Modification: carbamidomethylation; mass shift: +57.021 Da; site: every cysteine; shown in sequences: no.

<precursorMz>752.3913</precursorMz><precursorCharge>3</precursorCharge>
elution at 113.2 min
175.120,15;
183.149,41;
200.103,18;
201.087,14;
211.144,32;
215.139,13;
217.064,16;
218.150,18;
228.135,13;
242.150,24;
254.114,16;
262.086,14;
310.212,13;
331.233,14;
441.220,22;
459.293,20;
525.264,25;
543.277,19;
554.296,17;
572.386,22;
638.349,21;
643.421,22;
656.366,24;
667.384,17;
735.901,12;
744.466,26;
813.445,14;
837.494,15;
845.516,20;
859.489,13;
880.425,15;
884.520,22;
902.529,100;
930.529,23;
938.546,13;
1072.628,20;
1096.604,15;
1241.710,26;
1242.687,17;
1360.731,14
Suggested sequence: SSPIVFIDGDQGTTGLLIHER
How sure: 90%
Mods: none; Theoretical neutral mass: 2254.1594 Da; Precursor error: -3.2 ppm
Assignments:
y1: 175.120
y3: 441.220
y4: 554.296
y5: 667.384
y7: 837.494
y8: 938.546
y10: 1096.604
b3-H2O: 254.114
Apparently also in the isolation window: GAAETLLIQGGSSGIGTTAIQIAK, 3+, precursor 753.08. Ions: b3 200.103, y2 218.150, y3 331.233, y4 459.293, b6 543.277, y9 902.529, y11 1072.628

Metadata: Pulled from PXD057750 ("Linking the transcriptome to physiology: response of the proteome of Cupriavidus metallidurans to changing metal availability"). organism=Cupriavidus metallidurans CH34. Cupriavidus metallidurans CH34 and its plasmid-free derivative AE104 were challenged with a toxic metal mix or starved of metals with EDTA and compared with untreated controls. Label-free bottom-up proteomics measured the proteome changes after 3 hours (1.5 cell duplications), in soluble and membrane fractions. Sample conditions: medium: Tris-buffered mineral salt medium with sodium gluconate. Proteolysis: trypsin. Fragment spectra were generated by HCD and measured on Orbitrap Exploris 480.